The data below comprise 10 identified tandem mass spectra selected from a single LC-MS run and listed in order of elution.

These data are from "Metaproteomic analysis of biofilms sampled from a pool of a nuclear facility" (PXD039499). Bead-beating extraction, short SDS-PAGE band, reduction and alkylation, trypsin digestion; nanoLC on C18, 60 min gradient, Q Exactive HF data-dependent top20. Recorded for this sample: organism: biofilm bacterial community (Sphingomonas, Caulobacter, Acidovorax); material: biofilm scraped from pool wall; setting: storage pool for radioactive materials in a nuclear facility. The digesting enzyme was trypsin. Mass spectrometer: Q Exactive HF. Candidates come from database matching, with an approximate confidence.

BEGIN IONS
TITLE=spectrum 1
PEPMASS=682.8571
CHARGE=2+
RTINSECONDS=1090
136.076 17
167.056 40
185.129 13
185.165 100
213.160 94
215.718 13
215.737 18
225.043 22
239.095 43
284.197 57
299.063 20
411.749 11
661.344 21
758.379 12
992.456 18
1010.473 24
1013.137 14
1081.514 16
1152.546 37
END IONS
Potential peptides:
1. VLAAYADKDKEAA: 90%
Modifications: none
Formula: C60H97N15O21
Error: +1.0 ppm
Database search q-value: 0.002
Observed mass: 1363.700 Da
Annotation: 661.344 y6, 1010.473 y9, 1081.514 y10, 1152.546 y11, 213.160 b2, 284.197 b3, 758.379 y7-H2O, 992.456 y9-H2O, 185.165 a2, 185.129 int LA, 136.076 imm Y

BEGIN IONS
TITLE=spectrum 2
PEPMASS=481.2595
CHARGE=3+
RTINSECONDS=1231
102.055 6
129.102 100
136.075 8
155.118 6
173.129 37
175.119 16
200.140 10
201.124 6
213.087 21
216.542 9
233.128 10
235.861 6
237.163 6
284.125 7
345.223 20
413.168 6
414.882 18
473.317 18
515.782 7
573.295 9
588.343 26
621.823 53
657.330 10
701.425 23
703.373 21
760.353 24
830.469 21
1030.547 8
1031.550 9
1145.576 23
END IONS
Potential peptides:
1. KAPDAEELDKVAR: 99%
Modifications: none
Formula: C61H104N18O22
Error: -0.4 ppm
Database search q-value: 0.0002
Observed mass: 1440.757 Da
Annotation: 175.119 y1, 345.223 y3, 473.317 y4, 237.163 y4++, 588.343 y5, 701.425 y6, 830.469 y7, 1030.547 y9, 515.782 y9++, 1145.576 y10, 573.295 y10++, 621.823 y11++, 414.882 y11+++, 657.330 y12++, 200.140 b2, 233.128 b5-H2O++, 213.087 int PD, 284.125 int APD, 413.168 int PDAE, 102.055 imm E, 1031.550 y9 13C

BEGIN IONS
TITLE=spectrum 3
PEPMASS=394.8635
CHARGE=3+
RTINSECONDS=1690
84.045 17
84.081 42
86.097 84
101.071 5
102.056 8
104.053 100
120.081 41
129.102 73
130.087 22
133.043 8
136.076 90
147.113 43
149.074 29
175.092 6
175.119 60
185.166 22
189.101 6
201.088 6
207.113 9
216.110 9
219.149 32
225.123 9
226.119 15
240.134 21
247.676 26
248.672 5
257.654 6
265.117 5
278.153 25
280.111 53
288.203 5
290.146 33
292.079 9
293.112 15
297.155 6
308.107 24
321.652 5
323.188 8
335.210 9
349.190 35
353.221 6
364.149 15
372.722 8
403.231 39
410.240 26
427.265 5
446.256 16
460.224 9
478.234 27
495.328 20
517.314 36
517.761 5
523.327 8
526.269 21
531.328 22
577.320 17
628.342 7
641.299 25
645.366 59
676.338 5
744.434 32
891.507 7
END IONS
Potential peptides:
1. MC[+57.0215]FVNKLDR: 99%
Modifications: carbamidomethylation on C2
Formula: C50H83N15O14S2
Error: +0.1 ppm
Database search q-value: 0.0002
Observed mass: 1181.569 Da
Annotation: 175.119 y1, 290.146 y2, 403.231 y3, 531.328 y4, 645.366 y5, 323.188 y5++, 744.434 y6, 372.722 y6++, 891.507 y7, 446.256 y7++, 526.269 y8++, 292.079 b2, 257.654 y4-NH3++, 628.342 y5-NH3, 517.761 y8-NH3++, 84.081 imm K-NH3, 86.097 imm L/I, 104.053 imm M, 120.081 imm F, 133.043 imm C(cam)

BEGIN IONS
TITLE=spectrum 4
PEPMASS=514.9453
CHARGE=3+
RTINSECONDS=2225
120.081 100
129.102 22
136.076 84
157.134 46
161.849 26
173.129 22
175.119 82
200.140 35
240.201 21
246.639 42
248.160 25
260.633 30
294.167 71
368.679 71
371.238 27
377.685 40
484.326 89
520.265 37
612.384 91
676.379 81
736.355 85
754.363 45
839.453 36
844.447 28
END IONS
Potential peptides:
1. RHPEFSIQLIM[+15.9949]R: 90%
Modifications: oxidation on M11
Formula: C68H111N21O18S
Error: +0.3 ppm
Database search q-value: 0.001
Observed mass: 1541.814 Da
Annotation: 175.119 y1, 676.379 y5, 294.167 b2, 520.265 b4, 260.633 b4++, 754.363 b6, 377.685 b6++, 371.238 y3-CH4SO, 484.326 y4-CH4SO, 612.384 y5-CH4SO, 736.355 b6-H2O, 368.679 b6-H2O++, 120.081 imm F

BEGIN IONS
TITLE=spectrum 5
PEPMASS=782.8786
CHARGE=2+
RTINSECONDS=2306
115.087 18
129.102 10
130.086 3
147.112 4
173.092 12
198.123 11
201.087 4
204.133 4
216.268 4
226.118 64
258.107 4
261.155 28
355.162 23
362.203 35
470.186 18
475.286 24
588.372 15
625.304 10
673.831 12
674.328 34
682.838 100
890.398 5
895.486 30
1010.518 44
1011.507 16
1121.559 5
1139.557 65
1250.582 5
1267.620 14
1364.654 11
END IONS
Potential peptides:
1. AEPQEDGSYLLTGGK: 99%
Modifications: none
Formula: C67H105N17O26
Error: +0.6 ppm
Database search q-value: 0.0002
Observed mass: 1563.743 Da
Annotation: 147.112 y1, 204.133 y2, 261.155 y3, 362.203 y4, 475.286 y5, 588.372 y6, 895.486 y9, 1010.518 y10, 1139.557 y11, 1267.620 y12, 1364.654 y13, 682.838 y13++, 201.087 b2, 129.102 y1-H2O, 130.086 y1-NH3, 1121.559 y11-H2O, 1250.582 y12-NH3, 625.304 y12-H2O++, 673.831 y13-H2O++, 674.328 y13-NH3++, 173.092 a2, 198.123 int PQ-CO, 226.118 int PQ, 258.107 int QE, 355.162 int EPQ, 470.186 int PQED

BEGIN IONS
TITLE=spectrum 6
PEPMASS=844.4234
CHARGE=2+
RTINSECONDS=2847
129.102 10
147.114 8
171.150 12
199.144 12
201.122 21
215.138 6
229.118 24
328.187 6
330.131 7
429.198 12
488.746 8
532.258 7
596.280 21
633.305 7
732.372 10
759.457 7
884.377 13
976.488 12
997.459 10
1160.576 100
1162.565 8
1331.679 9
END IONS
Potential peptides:
1. VVEEAPSPFVTPEMR: 99%
Modifications: none
Formula: C75H118N18O24S
Error: +2.1 ppm
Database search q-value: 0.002
Observed mass: 1686.832 Da
Annotation: 532.258 y4, 633.305 y5, 732.372 y6, 976.488 y8, 488.746 y8++, 1160.576 y10, 199.144 b2, 328.187 b3, 171.150 a2, 201.122 int VT, 229.118 int VE, 330.131 int EEA, 429.198 int VEEA

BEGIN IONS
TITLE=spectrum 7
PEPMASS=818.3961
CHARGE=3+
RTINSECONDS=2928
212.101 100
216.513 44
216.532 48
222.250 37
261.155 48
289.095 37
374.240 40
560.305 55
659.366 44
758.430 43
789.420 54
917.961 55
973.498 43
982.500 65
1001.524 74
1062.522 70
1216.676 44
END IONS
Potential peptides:
1. ASATC[+57.0215]QLEFNDSKGWVVGELNK: 90%
Modifications: carbamidomethylation on C5
Formula: C106H165N29O36S
Error: -1.1 ppm
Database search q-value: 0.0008
Observed mass: 2452.166 Da
Annotation: 261.155 y2, 374.240 y3, 560.305 y5, 659.366 y6, 758.430 y7, 1001.524 y9, 1216.676 y11, 917.961 y16++, 973.498 y17-NH3++, 212.101 b3-H2O, 289.095 int C[+57.0215]Q

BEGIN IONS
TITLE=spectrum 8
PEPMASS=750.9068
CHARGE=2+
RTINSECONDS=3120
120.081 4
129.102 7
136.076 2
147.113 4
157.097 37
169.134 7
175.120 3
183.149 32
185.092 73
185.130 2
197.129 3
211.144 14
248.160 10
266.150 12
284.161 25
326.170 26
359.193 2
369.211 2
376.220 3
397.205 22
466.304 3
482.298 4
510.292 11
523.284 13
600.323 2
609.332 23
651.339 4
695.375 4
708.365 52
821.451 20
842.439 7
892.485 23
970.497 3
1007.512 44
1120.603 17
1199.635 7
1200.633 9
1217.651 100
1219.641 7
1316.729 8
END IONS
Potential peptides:
1. SPVPLDAIGQFQTK: 99%
Modifications: none
Formula: C68H109N17O21
Error: +0.4 ppm
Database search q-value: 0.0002
Observed mass: 1499.799 Da
Annotation: 147.113 y1, 248.160 y2, 376.220 y3, 523.284 y4, 651.339 y5, 708.365 y6, 821.451 y7, 892.485 y8, 1007.512 y9, 1120.603 y10, 1217.651 y11, 1316.729 y12, 185.092 b2, 284.161 b3, 609.332 b6, 129.102 y1-H2O, 359.193 y3-NH3, 1199.635 y11-H2O, 1200.633 y11-NH3, 600.323 y11-H2O++, 266.150 b3-H2O, 157.097 a2, 169.134 int PV-CO, 183.149 int PL-CO, 185.130 int AI, 197.129 int PV, 211.144 int PL, 326.170 int PLD, 397.205 int PLDA, 510.292 int PLDAI, 120.081 imm F

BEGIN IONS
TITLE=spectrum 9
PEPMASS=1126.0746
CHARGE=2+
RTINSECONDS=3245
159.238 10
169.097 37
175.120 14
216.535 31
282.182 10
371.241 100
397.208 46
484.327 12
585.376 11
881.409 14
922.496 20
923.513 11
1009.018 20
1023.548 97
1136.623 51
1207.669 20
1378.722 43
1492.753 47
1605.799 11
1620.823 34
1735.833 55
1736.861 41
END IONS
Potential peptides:
1. FSPALDQNGNAITSSYTLPVR: 99%
Modifications: none
Formula: C99H155N27O33
Error: +2.9 ppm
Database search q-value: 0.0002
Observed mass: 2250.135 Da
Annotation: 175.120 y1, 371.241 y3, 484.327 y4, 585.376 y5, 922.496 y8, 1023.548 y9, 1136.623 y10, 1207.669 y11, 1378.722 y13, 1492.753 y14, 1620.823 y15, 1735.833 y16, 1009.018 y19++, 169.097 int PA, 282.182 int PAL, 397.208 int PALD

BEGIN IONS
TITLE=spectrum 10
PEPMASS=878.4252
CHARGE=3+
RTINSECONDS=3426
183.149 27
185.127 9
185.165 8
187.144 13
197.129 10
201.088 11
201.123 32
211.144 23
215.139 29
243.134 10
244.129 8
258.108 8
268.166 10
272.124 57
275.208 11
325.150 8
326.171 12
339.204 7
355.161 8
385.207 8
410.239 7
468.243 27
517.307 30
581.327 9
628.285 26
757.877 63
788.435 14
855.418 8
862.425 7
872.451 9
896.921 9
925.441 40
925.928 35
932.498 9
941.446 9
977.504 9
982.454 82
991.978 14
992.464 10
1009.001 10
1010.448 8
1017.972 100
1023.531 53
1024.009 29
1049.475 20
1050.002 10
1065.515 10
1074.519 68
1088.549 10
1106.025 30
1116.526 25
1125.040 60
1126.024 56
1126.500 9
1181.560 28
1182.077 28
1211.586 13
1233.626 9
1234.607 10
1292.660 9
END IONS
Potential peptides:
1. AAELTLANGYDYFVMADRDTQLR: 90%
Modifications: none
Formula: C115H177N31O38S
Error: -2.0 ppm
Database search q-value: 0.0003
Observed mass: 2632.254 Da
Annotation: 517.307 y4, 788.435 y6, 757.877 y12++, 896.921 y14++, 925.441 y15++, 982.454 y16++, 1017.972 y17++, 1074.519 y18++, 1125.040 y19++, 1181.560 y20++, 272.124 b3, 385.207 b4, 1065.515 y18-H2O++, 1116.526 y19-NH3++, 468.243 b5-H2O, 581.327 b6-H2O, 992.464 b18-H2O++, 244.129 a3, 185.127 int LA, 187.144 int LT-CO, 197.129 int LT-H2O, 201.088 int AE, 215.139 int LT, 243.134 int EL